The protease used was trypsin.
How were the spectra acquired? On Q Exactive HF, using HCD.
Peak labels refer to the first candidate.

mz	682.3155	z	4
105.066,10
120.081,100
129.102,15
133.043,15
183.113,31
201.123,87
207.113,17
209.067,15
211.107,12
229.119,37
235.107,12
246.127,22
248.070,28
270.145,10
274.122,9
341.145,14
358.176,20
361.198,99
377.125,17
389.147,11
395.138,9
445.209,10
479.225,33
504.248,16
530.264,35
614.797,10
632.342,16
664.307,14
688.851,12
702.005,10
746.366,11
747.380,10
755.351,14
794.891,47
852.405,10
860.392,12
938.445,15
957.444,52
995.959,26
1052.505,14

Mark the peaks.
ion	m/z
y2+ +WR	361.198
y7+	860.392
y8+ +P	957.444
y8++	479.225
y11++ +YKK	688.851
y12++ +D	746.366
y13++ +P	794.891
y13+++	530.264
y14++ +D	852.405
y16++ +TA	938.445
y17++ +D	995.959
y17+++	664.307
y18++ +L	1052.505
y18+++	702.005
y19+++ +C[Carbamidomethyl]	755.351
b2+ +EV	229.119
b2-H2O+	211.107
b3-H2O+	358.176
b4-H2O+	445.209
a2+	201.123
internal-FS-CO	207.113
internal-FS	235.107
internal-C[Carbamidomethyl]L-CO	246.127
internal-SC[Carbamidomethyl]	248.070
internal-C[Carbamidomethyl]L	274.122
internal-FSC[Carbamidomethyl]-H2O	377.125
internal-C[Carbamidomethyl]LD	389.147
internal-FSC[Carbamidomethyl]	395.138
internal-PDYK	504.248
internal-PDYKK	632.342
imm F	120.081
imm C(cam)	133.043

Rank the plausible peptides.
EVFSC[Carbamidomethyl]LDTADPDYKKPPSAEDWR
P(correct): 99%

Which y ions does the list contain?
y2, y7, y8, y11, y12, y13, y14, y16, y17, y18 and y19.